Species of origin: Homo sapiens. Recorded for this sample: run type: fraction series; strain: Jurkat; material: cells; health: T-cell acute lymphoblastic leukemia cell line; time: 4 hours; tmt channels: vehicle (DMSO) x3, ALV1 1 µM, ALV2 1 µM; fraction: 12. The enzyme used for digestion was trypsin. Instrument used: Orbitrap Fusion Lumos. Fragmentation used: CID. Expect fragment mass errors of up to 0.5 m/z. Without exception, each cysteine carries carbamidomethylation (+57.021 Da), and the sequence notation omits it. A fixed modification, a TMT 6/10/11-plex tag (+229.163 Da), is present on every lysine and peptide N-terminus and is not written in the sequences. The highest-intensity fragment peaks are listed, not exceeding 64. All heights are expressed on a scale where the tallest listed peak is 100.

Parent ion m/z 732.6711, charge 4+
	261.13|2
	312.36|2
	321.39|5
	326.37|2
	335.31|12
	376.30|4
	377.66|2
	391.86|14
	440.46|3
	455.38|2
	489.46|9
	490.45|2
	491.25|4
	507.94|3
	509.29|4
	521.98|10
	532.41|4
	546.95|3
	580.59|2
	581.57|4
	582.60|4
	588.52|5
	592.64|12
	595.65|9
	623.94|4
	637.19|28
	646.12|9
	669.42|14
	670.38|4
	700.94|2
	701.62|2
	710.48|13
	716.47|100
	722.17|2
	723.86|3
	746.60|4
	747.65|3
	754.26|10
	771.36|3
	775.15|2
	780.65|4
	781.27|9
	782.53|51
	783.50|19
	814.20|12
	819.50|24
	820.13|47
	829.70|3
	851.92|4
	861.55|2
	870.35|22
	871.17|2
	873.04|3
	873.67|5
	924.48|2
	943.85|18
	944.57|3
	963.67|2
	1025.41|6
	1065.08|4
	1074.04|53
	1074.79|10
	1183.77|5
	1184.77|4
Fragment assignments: 376.30 y1, 489.46 y2, 588.52 y3, 746.60 y5, 1183.77 y9, 592.64 y9^2+, 819.50 y11^2+, 870.35 y12^2+, 943.85 y13^2+, 1074.04 y15^2+, 716.47 y15^3+, 754.26 y16^3+, 532.41 b3, 669.42 b4, 335.31 b4^2+, 782.53 b5, 391.86 b5^2+, 440.46 b6^2+, 521.98 b7^2+, 595.65 b8^2+, 646.12 b9^2+, 873.04 b11^2+, 814.20 b18^3+, 710.48 y15-H2O^3+ or y15-NH3^3+, 490.45 y2 isotope, 670.38 b4 isotope, 747.65 y5 isotope, 783.50 b5 isotope, 1184.77 y9 isotope
Proposed peptide: SQSHLPYFTPKPPQDSAVIK
Conf.: firm
Competing matches: none in contention
PTMs: only the fixed ones
Calculated monoisotopic mass: 2926.6525 Da
Precursor mass error: +0.9 ppm
Share of listed intensity explained: 71%
Backbone bonds with an ion: 12 of 19
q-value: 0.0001
Protein: Pleckstrin homology domain-containing family A member 1 (PLEKHA1, Q9HB21)
Taxon: Homo sapiens
Precursor neutral mass: 2926.655 Da
Order not shown by the fragments: S1-S3, P10-K11, P12-D15, S16-A17